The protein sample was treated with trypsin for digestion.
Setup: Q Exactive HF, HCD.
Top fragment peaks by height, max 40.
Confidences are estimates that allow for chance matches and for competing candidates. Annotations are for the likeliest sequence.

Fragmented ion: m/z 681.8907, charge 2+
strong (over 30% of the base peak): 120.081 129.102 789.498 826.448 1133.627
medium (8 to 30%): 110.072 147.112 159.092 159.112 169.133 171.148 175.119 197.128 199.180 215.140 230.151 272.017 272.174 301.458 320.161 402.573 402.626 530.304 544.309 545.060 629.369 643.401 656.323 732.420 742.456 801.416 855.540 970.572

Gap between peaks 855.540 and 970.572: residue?
The observed gap, 115.032, agrees with the residue mass of aspartate (D), 115.027.

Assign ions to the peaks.
y1 +R (175.12), y5 (629.37), y6 +I (742.46), y7 +I (855.54), y8 +D (970.57), y9 +Y (1133.63), b2 +TK (230.15)

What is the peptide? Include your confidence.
{"TKYDIINNILR": 0.99}

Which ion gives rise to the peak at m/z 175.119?
It is y1 at m/z 175.119: the last residue (R), charge 1+.